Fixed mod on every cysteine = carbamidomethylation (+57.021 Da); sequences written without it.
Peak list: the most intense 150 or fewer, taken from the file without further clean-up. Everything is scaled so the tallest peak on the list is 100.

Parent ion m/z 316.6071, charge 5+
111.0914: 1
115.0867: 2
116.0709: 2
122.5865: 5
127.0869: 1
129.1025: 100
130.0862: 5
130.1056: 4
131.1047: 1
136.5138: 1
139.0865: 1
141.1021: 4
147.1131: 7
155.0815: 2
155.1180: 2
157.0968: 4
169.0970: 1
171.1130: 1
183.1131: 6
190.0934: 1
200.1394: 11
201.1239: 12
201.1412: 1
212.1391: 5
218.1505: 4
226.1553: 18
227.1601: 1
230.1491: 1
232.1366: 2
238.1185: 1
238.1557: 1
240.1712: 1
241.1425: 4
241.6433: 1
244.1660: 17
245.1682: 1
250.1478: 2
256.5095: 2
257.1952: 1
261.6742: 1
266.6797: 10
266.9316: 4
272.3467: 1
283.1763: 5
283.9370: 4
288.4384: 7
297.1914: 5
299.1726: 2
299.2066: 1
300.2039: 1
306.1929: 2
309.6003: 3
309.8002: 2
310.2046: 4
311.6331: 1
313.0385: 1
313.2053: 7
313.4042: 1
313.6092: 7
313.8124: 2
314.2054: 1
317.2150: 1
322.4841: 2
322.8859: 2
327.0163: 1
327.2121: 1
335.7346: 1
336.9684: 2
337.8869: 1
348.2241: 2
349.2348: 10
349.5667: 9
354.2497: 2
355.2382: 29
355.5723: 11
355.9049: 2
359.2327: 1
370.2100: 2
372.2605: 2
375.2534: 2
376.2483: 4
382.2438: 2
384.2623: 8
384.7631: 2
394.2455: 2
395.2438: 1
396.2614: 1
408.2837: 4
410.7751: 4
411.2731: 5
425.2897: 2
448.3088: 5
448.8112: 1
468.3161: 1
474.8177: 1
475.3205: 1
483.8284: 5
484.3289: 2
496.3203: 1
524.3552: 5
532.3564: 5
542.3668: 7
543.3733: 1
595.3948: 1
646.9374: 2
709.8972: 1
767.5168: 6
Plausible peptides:
1. KATKSPAKPKAVKPK - 99%
PTMs: none
Theoretical neutral mass: 1577.9981 Da
Bond coverage: 10 of 14
Organism: Homo sapiens
Stretches of unproven order: K1-A2, T3-S5, A11-V12
Assigned peaks: 122.59 [y2^2], 129.10 [y1-H2O], 130.09 [y1-NH3], 130.11 [y1-H2O iso1], 147.11 [y1], 183.11 [b2-NH3], 200.14 [b2], 201.14 [b2 iso1], 226.16 [y2-H2O], 227.16 [y2-H2O iso1], 244.17 [y2], 245.17 [y2 iso1], 250.15 [b5-NH3^2], 256.51 [y7^3], 283.18 [b3-H2O], 297.19 [int PAK], 299.21 [y8^3], 313.21 [precursor-NH3^5], 313.40 [precursor-NH3^5 iso1], 322.89 [y9^3], 335.73 [y6^2], 354.25 [y3-H2O], 355.24 [y10^3], 355.57 [y10^3 iso1], 355.90 [y10^3 iso2], 372.26 [y3], 384.26 [y7^2], 384.76 [y7^2 iso1], 394.25 [int PAKP], 396.26 [int PKAV], 411.27 [b4-H2O], 425.29 [int AKPK], 448.31 [y8^2], 448.81 [y8^2 iso1], 483.83 [y9^2], 484.33 [y9^2 iso1], 524.36 [int PKAVK], 532.36 [y10^2], 542.37 [y5], 543.37 [y5 iso1], 767.52 [y7]

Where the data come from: Taxonomy: Homo sapiens. Recorded for this sample: material: breast milk. The peptides result from digestion with trypsin. Note that fragmentation was by HCD.